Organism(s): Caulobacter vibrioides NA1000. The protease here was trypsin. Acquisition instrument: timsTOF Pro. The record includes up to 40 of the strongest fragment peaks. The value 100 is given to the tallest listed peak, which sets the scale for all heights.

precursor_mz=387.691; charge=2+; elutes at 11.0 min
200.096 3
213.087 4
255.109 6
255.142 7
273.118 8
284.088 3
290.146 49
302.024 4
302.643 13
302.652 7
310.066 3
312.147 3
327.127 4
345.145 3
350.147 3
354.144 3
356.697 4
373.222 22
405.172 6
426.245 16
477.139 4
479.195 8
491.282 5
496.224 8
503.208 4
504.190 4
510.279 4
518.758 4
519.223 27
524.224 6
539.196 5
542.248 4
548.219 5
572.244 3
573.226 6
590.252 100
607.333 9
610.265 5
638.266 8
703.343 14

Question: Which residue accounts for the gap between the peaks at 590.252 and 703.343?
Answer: Subtraction gives 113.091, which matches the residue mass of leucine or isoleucine (L/I) (113.084).

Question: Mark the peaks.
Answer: 290.146 is y2 +DR; 405.172 is y3 +D; 519.223 is y4 +N; 590.252 is y5 +A; 703.343 is y6 +L; 273.118 is y2-NH3; 572.244 is y5-H2O; 573.226 is y5-NH3

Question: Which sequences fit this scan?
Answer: ALANDDR - almost certain

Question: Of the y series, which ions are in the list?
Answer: y2, y3, y4, y5 and y6.

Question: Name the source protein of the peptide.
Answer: 2-polyprenylphenol 6-hydroxylase accessory protein ubiB (CCNA_03421, A0A0H3CD82), residues 318 to 324.

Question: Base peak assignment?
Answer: The ion y5 accounts for m/z 590.252: the last 5 residues (ANDDR), charge 1+.

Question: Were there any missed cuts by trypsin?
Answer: None.